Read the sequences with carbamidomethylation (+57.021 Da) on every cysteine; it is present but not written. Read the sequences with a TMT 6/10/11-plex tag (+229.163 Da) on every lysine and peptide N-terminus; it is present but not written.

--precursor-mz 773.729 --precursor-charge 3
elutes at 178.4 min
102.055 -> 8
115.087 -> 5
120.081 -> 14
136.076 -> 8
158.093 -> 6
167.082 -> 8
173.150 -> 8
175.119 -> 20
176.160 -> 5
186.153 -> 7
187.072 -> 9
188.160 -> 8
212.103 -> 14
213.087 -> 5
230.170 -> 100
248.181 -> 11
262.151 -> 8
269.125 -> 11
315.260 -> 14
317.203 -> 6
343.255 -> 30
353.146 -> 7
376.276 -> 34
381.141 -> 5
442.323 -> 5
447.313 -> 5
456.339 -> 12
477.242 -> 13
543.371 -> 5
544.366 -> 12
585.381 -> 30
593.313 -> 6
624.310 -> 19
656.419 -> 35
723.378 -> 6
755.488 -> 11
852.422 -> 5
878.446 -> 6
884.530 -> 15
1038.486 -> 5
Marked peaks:
y1 175.12
y2 262.15
y4 477.24
y5 624.31
y6 723.38
y7 852.42
y9 1038.49
b1 343.26
b2 456.34
b3 585.38
b4 656.42
b5 755.49
b6 884.53
y1-NH3 158.09
a1 315.26
int GE 187.07
int PN 212.10
int PNG 269.13
E immonium 102.06
F immonium 120.08
whole tag 230.17
Assignment: LLEAVEPNGEGEEVFSQSR - 99%
Chemical formula: C97[13C]4H160N25[15N]O36 | Share of listed intensity explained: 71% | Backbone bonds with an ion: 13 of 18 | Observed mass: 2318.165 Da | Residues whose order the peaks leave open: P7-E10, G11-E12, S16-Q17

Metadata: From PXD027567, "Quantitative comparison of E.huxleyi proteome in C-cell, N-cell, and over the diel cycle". Organism: Emiliania huxleyi. Proteolysis: trypsin. Tandem mass spectra were obtained on Q Exactive HF by means of HCD fragmentation.